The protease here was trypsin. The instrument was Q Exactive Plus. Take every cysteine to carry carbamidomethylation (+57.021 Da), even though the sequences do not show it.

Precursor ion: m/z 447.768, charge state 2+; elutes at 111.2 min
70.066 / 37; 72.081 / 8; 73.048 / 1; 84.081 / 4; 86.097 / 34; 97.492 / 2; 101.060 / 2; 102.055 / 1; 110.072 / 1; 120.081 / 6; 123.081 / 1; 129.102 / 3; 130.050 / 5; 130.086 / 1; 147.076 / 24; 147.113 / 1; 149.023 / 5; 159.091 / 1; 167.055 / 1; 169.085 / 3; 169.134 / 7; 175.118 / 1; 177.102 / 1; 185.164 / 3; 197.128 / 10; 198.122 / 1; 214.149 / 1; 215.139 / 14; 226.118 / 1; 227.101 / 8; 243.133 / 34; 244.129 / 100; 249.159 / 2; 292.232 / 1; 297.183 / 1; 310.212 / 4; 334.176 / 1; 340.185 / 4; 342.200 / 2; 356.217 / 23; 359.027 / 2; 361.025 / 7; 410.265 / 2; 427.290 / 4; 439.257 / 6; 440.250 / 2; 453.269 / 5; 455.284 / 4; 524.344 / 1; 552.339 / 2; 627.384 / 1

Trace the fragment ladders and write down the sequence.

The precursor at m/z 447.768 with charge 2+ has a neutral mass of 893.521 Da.

y ladder, read from the C-terminal end, beginning with water plus a proton (19.018):
y1 147.076: +128.058 = Q
y2 244.129: +97.053 = P
y4 440.250: +196.121 = a gap (could be P + V, in either order)
The whole peptide (MH+) lies 454.28 above the last y ion, matching an open gap

b ladder as read from the N-terminus, with a proton (1.007) as the base:
b2 243.133: +242.126 = a gap (could be E + L/I, or K + N, in either order)
b3 356.217: +113.084 = L/I
b4 455.284: +99.067 = V
b5 552.339: +97.055 = P
Taking water and the last b ion from MH+ leaves 324.18 = an open gap

b 552.339 plus y 244.129 differs from the neutral mass plus two protons by 99.07 = V

Combined: [242.126]LVPVPQ. These steps give only the mass of each gap. L = Leu or Ile.

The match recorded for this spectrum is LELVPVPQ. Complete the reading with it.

242.126 = LE (calculated 242.127)
Its calculated mass is 893.522 Da, and the precursor gives 893.521.

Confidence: 99%
Fragment matches: 70.066 is Imm-P; 72.081 is Imm-V; 86.097 is Imm-L/I; 102.055 is Imm-E; 130.050 is y1-NH3; 147.076 is y1; 169.134 is int(VP-CO); 197.128 is int(VP); 215.139 is a2; 226.118 is y2-H2O; 227.101 is y2-NH3; 243.133 is b2; 244.129 is y2; 310.212 is int(LVP); 342.200 is int(ELV); 356.217 is b3; 427.290 is a4; 439.257 is precursor-NH3^2; 440.250 is y4; 455.284 is b4; 524.344 is a5; 552.339 is b5